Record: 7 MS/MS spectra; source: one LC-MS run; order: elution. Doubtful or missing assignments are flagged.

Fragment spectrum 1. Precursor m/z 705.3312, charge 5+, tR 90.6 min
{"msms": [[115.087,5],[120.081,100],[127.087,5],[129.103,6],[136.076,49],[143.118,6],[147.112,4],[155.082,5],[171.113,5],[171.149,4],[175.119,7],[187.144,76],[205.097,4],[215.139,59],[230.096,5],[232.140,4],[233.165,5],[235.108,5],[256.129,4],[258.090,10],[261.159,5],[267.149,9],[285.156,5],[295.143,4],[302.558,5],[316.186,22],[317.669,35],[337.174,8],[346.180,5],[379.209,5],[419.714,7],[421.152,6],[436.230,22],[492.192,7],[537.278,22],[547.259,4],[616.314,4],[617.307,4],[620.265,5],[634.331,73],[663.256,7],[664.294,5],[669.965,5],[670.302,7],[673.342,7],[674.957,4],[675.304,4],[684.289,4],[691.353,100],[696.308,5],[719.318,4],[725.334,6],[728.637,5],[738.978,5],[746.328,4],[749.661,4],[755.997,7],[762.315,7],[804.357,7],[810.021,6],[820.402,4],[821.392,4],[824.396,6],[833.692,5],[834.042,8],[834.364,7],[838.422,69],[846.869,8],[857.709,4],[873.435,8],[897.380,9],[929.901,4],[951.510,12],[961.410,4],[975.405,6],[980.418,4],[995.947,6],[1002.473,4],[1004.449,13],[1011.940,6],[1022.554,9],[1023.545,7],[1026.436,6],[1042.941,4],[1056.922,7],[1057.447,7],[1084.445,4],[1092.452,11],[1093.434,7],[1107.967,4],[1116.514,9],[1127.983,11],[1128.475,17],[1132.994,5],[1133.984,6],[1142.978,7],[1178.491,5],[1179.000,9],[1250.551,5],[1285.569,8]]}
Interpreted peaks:
  175.119 y1
  232.140 y2
  379.209 y3
  436.230 y4
  537.278 y5
  634.331 y6
  317.669 y6++
  691.353 y7
  346.180 y7++
  838.422 y8
  419.714 y8++
  951.510 y9
  821.392 y15++
  215.139 b2
  316.186 b3
  1004.449 b18++
  669.965 b18+++
  1132.994 b20++
  810.021 b21+++
  833.692 b22+++
  1285.569 b23++
  616.314 y6-H2O
  617.307 y6-NH3
  673.342 y7-H2O
  337.174 y7-H2O++
  995.947 b18-NH3++
  187.144 a2
  127.087 internal PG-CO
  155.082 internal PG
  205.097 internal FG
  230.096 internal PC(cam)-CO
  233.165 internal LF-CO
  235.108 internal YA
  256.129 internal TPG
  258.090 internal PC(cam)
  261.159 internal LF
  421.152 internal PYC(cam)
  492.192 internal PC(cam)YA
  663.256 internal PYC(cam)NQ
  120.081 immonium F
  136.076 immonium Y
  670.302 b18+++ iso1
Proposed peptide: TLTPGSHAEHEGKPYC(cam)NQPC(cam)YAALFGPTGFGR with an M+2 precursor
Conf.: confident
Modifications: carbamidomethylation on C16 and carbamidomethylation on C20
Intensity explained: 70%
Backbone bonds with an ion: 16 of 31
Observed mass: 3521.620 Da (M+2 peak)

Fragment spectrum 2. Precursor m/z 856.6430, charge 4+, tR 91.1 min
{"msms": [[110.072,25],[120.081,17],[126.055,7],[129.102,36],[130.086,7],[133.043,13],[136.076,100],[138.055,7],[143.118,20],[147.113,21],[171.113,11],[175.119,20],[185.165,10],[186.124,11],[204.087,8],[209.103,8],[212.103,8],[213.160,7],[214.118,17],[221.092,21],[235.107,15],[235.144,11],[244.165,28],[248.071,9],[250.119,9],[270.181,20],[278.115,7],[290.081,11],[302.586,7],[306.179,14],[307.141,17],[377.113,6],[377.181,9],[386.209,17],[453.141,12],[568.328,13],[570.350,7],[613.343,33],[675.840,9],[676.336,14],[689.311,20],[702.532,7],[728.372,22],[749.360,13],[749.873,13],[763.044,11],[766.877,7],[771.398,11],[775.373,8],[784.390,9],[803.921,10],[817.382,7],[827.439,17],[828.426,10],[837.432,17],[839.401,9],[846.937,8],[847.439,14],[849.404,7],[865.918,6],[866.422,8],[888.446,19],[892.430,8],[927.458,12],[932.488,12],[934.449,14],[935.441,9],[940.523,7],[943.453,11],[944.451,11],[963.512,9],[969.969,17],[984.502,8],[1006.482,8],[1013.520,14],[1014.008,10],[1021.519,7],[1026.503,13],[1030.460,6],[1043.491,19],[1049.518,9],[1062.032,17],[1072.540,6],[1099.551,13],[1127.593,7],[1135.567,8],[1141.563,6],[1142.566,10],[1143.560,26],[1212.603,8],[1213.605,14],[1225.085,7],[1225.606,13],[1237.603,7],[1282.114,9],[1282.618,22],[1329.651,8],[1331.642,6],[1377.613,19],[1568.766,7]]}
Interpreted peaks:
  175.119 y1
  613.343 y5
  728.372 y6
  827.439 y7
  940.523 y8
  1329.651 y11
  784.390 y13++
  865.918 y14++
  934.449 y15++
  969.969 y16++
  1026.503 y17++
  1062.032 y18++
  1143.560 y19++
  1225.085 y20++
  1282.114 y21++
  1331.642 y22++
  221.092 b2
  377.113 internal SC(cam)E
  377.181 internal YVN
  110.072 immonium H
  133.043 immonium C(cam)
  136.076 immonium Y
  866.422 y14++ iso1
  1282.618 y21++ iso1
Proposed peptide: YGSC(cam)EYVNYYAIAHYHTTQC(cam)LVDHTTVR with an M+2 precursor
Conf.: confident
Modifications: carbamidomethylation on C4 and carbamidomethylation on C20
Intensity explained: 33%
Backbone bonds with an ion: 17 of 27
Observed mass: 3422.543 Da (M+2 peak)

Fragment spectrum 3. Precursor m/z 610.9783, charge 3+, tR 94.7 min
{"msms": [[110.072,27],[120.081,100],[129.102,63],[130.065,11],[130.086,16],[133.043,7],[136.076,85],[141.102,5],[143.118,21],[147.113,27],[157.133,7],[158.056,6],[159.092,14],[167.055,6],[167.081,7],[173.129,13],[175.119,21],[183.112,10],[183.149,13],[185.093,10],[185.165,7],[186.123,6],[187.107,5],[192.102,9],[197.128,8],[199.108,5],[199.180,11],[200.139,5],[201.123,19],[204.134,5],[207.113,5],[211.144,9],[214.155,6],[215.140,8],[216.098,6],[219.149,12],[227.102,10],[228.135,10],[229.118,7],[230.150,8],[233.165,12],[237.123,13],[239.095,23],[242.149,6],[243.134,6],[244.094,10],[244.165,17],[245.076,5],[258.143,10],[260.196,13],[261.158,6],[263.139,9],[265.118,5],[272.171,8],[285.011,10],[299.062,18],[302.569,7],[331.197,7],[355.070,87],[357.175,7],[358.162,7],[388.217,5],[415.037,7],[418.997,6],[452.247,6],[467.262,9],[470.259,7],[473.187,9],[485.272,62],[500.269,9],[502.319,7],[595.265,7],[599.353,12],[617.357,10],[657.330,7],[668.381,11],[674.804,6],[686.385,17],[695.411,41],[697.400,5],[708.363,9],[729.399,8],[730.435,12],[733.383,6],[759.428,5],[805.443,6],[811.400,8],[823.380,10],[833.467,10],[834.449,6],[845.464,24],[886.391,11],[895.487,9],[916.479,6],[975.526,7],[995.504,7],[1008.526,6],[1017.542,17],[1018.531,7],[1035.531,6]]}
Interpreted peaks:
  147.113 y1
  260.196 y2
  502.319 y4
  617.357 y5
  730.435 y6
  845.464 y7
  265.118 b2
  657.330 b5
  886.391 b7
  129.102 y1-H2O
  130.086 y1-NH3
  237.123 a2
  136.076 immonium Y
Proposed peptide: YTTKYDNVDLDEILK with an M+1 precursor
Conf.: confident
Modifications: none
Intensity explained: 22%
Backbone bonds with an ion: 9 of 14
Source protein: Chemosensory protein CSP9 mRNA (GEV33_003106, A0A0C5DMM7)
Location: 24-38
Observed mass: 1829.913 Da (M+1 peak)

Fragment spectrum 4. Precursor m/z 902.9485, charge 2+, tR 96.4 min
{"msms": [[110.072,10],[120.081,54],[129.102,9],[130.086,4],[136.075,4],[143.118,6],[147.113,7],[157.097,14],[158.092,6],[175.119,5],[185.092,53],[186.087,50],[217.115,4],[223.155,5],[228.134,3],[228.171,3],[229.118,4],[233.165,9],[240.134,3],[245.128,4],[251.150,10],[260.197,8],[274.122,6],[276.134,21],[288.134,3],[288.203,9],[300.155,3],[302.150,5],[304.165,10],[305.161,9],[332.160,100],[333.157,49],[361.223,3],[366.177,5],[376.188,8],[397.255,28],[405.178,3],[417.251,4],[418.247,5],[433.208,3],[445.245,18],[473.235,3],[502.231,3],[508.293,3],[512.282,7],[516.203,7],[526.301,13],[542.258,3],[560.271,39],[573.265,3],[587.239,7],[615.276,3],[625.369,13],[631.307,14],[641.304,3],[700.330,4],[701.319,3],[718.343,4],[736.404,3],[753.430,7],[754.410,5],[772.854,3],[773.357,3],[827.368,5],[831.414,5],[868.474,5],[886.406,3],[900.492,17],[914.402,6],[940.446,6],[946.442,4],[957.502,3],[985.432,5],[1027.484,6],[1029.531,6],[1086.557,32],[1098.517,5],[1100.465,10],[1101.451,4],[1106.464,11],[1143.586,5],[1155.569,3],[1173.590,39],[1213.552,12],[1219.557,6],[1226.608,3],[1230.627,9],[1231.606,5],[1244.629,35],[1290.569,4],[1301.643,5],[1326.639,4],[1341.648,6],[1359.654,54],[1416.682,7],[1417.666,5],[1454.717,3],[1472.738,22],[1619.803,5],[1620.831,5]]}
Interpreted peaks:
  147.113 y1
  260.197 y2
  397.255 y3
  512.282 y4
  625.369 y5
  753.430 y6
  900.492 y7
  1029.531 y8
  1086.557 y9
  1173.590 y10
  1244.629 y11
  1359.654 y12
  1472.738 y13
  1619.803 y14
  186.087 b2
  333.157 b3
  773.357 b14++
  129.102 y1-H2O
  130.086 y1-NH3
  736.404 y6-NH3
  1155.569 y10-H2O
  1226.608 y11-H2O
  1341.648 y12-H2O
  1454.717 y13-H2O
  701.319 b7-H2O
  158.092 a2
  305.161 a3
  223.155 internal HI-CO
  229.118 internal ID
  251.150 internal HI
  276.134 internal FQ
  300.155 internal IDA
  366.177 internal LDH
  376.188 internal FID
  405.178 internal EFQ
  433.208 internal GFID
  110.072 immonium H
  120.081 immonium F
Proposed peptide: (cam)-AGFIDASGEFQLDHIK
Conf.: leaning
Observed mass: 1803.882 Da

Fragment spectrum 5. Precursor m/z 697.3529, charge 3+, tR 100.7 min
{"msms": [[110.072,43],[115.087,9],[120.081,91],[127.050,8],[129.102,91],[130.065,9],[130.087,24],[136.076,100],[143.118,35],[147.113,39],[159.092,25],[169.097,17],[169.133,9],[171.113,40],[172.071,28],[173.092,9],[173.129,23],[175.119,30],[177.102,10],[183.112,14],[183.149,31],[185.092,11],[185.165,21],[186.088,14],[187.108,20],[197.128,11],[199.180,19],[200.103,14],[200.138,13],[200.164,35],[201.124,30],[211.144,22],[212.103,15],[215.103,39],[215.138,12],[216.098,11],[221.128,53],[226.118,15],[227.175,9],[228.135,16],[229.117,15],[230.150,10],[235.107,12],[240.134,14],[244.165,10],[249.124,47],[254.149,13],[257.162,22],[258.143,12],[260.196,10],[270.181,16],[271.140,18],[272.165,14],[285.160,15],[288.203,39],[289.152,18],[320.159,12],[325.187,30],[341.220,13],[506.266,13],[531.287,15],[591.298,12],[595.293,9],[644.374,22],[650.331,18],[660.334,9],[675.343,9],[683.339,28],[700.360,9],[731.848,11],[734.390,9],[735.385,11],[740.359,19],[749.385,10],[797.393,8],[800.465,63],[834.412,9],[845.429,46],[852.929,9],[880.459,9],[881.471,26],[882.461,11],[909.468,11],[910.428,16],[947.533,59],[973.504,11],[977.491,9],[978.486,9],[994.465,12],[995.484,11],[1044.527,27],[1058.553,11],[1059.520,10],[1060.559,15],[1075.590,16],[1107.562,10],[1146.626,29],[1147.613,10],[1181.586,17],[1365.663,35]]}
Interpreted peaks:
  175.119 y1
  734.390 y6
  881.471 y7
  1044.527 y8
  1181.586 y9
  591.298 y9++
  1365.663 y11
  683.339 y11++
  740.359 y12++
  845.429 y14++
  995.484 y17++
  215.103 b2
  731.848 y12-NH3++
  187.108 a2
  325.187 internal PLN
  110.072 immonium H
  120.081 immonium F
  136.076 immonium Y
Proposed peptide: VDGQPLNPSHYFQNGLFR with an M+1 precursor
Conf.: fairly confident
Modifications: none
Intensity explained: 28%
Backbone bonds with an ion: 10 of 17
Source protein: Basement membrane-specific heparan sulfate proteoglycan core protein (GEV33_012193, A0A8J6HA11)
Location: 2100-2117
Observed mass: 2089.037 Da (M+1 peak)

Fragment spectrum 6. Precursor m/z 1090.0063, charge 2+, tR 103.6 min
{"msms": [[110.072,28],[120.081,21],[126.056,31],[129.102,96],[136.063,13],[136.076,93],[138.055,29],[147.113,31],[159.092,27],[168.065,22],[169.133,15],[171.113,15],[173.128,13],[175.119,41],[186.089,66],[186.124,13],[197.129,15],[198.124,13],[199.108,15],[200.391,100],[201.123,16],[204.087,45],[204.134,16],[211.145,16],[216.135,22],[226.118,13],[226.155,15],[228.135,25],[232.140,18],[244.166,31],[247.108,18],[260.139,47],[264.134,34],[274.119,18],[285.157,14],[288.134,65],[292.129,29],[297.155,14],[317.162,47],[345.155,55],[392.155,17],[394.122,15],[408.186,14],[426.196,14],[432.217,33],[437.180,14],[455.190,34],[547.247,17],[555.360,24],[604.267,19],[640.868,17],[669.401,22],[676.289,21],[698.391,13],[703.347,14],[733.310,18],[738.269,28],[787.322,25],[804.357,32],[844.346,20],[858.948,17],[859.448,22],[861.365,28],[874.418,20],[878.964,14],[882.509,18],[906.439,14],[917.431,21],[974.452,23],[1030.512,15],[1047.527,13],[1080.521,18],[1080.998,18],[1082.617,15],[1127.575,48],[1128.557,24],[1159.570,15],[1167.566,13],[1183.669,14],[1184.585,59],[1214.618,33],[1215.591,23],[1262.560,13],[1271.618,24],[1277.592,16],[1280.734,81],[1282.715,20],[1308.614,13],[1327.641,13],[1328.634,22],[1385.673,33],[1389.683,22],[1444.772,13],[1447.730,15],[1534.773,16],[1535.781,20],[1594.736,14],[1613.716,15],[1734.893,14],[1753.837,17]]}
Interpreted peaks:
  147.113 y1
  432.217 y4
  547.247 y5
  676.289 y6
  804.357 y7
  917.431 y8
  1030.512 y9
  1127.575 y10
  1214.618 y11
  1328.634 y12
  345.155 b2
  738.269 b5
  1262.560 b10
  129.102 y1-H2O
  787.322 y7-NH3
  317.162 a2
  1080.998 precursor-H2O++
  394.122 internal YDD
  136.076 immonium Y
  159.092 immonium W
Proposed peptide: (cam)-TWYDDLNSPLIQEDGNNK
Conf.: doubtful
Observed mass: 2177.998 Da

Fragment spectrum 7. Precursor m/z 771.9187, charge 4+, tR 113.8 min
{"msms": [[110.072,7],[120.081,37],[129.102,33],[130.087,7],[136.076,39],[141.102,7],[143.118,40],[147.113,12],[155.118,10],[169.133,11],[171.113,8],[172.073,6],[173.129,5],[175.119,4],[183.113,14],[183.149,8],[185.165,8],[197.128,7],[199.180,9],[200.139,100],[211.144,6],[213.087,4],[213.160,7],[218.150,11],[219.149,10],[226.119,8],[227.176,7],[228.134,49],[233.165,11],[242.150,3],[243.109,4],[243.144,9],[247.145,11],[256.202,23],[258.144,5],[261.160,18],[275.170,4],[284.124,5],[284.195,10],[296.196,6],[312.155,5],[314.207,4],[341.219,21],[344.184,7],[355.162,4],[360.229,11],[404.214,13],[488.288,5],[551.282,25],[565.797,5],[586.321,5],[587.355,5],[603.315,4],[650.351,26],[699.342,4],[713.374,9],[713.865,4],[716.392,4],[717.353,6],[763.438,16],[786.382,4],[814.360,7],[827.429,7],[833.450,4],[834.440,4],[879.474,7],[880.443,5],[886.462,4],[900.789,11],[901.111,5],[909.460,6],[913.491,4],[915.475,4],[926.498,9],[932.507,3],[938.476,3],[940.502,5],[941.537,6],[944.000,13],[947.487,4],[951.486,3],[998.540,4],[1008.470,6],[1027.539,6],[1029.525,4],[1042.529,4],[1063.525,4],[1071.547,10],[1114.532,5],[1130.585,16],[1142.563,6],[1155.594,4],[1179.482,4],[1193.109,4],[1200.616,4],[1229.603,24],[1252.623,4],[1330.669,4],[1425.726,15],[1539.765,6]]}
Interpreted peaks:
  147.113 y1
  218.150 y2
  404.214 y4
  551.282 y5
  650.351 y6
  763.438 y7
  926.498 y8
  1027.539 y9
  1142.563 y10
  1229.603 y11
  1425.726 y13
  1539.765 y14
  834.440 y15++
  1071.547 y19++
  228.134 b2
  341.219 b3
  488.288 b4
  587.355 b5
  129.102 y1-H2O
  130.087 y1-NH3
  200.139 a2
  169.133 internal PV-CO
  185.165 internal VI-CO
  197.128 internal PV
  199.180 internal IL-CO
  213.087 internal PD
  213.160 internal VI
  219.149 internal FV-CO
  227.176 internal IL
  233.165 internal LF-CO
  243.144 internal NK
  247.145 internal FV
  261.160 internal LF
  312.155 internal PDV
  360.229 internal LFV
  603.315 internal PDVYK
  717.353 internal PDVYKN
  120.081 immonium F
  136.076 immonium Y
Proposed peptide: NILFVINKPDVYKNPVSDTYIVFGEAK with an M+1 precursor
Conf.: confident
Modifications: none
Intensity explained: 61%
Backbone bonds with an ion: 18 of 26
Source protein: NAC-A/B domain-containing protein (GEV33_013183, A0A8J6H7E5)
Location: 98-124
Observed mass: 3083.646 Da (M+1 peak)

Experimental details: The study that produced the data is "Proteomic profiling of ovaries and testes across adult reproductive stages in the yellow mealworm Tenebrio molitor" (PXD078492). Sample source (organism): Tenebrio molitor. Sample details: material: ovary; time: 1 days post-eclosion. Peptides were produced with trypsin as the protease. MS/MS on Q Exactive HF, fragmentation by HCD.